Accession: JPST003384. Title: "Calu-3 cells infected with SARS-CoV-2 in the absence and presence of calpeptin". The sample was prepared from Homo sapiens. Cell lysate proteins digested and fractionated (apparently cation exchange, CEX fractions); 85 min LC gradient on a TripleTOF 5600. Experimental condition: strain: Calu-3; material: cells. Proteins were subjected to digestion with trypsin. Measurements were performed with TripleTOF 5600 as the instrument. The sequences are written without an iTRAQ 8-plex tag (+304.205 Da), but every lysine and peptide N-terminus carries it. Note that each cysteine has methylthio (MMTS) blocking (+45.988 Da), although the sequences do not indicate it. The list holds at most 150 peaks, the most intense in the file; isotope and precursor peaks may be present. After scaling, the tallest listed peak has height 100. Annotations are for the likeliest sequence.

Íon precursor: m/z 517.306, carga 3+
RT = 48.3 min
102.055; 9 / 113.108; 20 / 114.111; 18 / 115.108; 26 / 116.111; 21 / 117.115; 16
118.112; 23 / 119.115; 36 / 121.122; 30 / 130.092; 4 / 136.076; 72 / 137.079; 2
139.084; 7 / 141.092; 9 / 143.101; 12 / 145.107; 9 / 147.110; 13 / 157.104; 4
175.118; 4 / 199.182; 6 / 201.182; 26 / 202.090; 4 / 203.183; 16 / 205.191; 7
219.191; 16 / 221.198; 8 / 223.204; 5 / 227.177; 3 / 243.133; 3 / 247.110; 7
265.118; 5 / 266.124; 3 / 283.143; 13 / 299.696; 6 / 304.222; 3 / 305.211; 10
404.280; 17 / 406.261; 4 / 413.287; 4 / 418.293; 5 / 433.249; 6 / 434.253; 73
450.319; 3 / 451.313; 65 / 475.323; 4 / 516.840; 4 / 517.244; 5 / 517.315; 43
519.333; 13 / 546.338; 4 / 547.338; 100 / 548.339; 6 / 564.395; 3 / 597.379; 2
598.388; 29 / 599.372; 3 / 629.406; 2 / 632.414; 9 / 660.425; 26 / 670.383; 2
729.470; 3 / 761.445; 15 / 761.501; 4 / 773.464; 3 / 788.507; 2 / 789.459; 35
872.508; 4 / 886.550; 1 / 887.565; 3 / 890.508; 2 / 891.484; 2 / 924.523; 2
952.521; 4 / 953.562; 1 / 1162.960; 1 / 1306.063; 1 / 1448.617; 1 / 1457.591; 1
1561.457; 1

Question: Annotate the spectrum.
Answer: 451.313 is y1 +K; 598.388 is y2 +F; 299.696 is y2 2+; 761.445 is y3 +Y; 890.508 is y4 +E; 434.253 is b1 +E; 547.338 is b2 +L; 660.425 is b3 +I; 789.459 is b4 +E; 952.521 is b5 +Y; 406.261 is a1; 519.333 is a2; 632.414 is a3; 924.523 is a5; 243.133 is int. IE; 102.055 is immonium E; 136.076 is immonium Y; 305.211 is tag ion; 113.108 is reporter ion; 114.111 is reporter ion; 115.108 is reporter ion; 116.111 is reporter ion; 117.115 is reporter ion; 118.112 is reporter ion; 119.115 is reporter ion; 121.122 is reporter ion; 137.079 is immonium Y M+1; 548.339 is b2 M+1

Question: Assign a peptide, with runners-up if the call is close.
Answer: ELIEYFK
Confidence: 0.99
Competing matches: none

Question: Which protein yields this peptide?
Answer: Translation initiation factor eIF2B subunit alpha (EIF2B1, Q14232), residues 5 to 11.

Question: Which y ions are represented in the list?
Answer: y1, y2, y3 and y4.